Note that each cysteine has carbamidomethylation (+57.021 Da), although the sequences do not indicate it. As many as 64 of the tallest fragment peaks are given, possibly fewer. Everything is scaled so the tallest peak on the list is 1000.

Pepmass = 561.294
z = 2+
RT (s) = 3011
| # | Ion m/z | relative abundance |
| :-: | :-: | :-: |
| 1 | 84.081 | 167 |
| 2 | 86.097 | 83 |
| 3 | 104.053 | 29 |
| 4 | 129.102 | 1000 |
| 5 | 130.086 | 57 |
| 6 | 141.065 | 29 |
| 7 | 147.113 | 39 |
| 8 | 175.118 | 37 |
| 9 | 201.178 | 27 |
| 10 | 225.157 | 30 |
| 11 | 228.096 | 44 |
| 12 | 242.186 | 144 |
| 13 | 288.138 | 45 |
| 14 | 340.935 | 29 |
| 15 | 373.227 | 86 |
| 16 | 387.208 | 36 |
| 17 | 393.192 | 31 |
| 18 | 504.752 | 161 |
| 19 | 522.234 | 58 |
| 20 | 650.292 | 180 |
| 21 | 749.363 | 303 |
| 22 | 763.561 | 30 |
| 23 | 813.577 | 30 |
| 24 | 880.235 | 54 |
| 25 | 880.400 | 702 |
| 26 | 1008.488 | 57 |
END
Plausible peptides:
- LKMVQESMR, probability 0.99
Elemental formula: C46H84N14O14S2
Monoisotopic mass: 1120.5733 Da
Bond coverage: 7 of 8
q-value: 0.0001
Labelled peaks:
175.118 → y1+ +R
393.192 → y3+ +SM
522.234 → y4+ +E
650.292 → y5+ +Q
749.363 → y6+ +V
880.400 → y7+ +M
1008.488 → y8+ +K
504.752 → y8++
242.186 → b2+ +LK
373.227 → b3+ +M
225.157 → b2-NH3+
84.081 → K-NH3 immonium
86.097 → L/I immonium
104.053 → M immonium

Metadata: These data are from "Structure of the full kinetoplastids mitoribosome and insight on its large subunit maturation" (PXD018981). Species listed for the study: Leishmania tarentolae and Trypanosoma cruzi cruzi. Peptides were produced with trypsin as the protease. The data come from Q Exactive.